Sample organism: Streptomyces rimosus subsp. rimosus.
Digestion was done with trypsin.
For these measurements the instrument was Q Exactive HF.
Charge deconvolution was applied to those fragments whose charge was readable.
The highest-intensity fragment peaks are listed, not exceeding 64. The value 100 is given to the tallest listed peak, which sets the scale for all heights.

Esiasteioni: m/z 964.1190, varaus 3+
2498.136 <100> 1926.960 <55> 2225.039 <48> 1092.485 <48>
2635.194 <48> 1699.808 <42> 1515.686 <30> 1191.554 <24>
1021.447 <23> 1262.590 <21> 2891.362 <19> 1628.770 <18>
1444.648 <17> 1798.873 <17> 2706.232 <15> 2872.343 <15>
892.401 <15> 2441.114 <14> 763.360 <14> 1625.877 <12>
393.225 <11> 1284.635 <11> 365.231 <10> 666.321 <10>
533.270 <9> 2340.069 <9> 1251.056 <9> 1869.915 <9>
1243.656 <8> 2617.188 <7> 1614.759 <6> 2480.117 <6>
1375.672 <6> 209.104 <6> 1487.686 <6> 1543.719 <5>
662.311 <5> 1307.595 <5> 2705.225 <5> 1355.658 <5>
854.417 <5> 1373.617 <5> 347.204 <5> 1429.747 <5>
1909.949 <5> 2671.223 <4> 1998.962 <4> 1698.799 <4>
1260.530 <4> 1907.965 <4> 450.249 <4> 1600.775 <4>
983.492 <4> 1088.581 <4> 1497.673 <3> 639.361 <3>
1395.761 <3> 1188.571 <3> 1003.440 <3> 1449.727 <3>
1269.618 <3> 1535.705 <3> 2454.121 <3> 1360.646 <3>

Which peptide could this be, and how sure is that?
1. ALAHGTDC(cam)RPLYC(cam)LAVAEETEGETAR (99%)

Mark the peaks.
internal AH: 209.104
y3: 347.204
a4: 365.231
b4: 393.225
b5: 450.249
y5: 533.270
y6: 662.311
b7: 666.321
y7: 763.360
y8: 892.401
y9-H2O: 1003.440
y9: 1021.447
y10: 1092.485
y11: 1191.554
y12: 1262.590
b12: 1355.658
y13: 1375.672
a13: 1487.686
b13-H2O: 1497.673
b13: 1515.686
y14: 1535.705
a14: 1600.775
b14: 1628.770
b15: 1699.808
b16: 1798.873
b17: 1869.915
b18: 1998.962
y19: 2225.039
y20: 2340.069
y21: 2441.114
y22-H2O: 2480.117
y22: 2498.136
y23-H2O: 2617.188
y23: 2635.194
y24: 2706.232

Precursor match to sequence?
Calculation gives m/z 964.1201, hence an error of -1.2 ppm.

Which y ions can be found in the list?
y3, y5, y6, y7, y8, y9, y10, y11, y12, y13, y14, y19, y20, y21, y22, y23 and y24.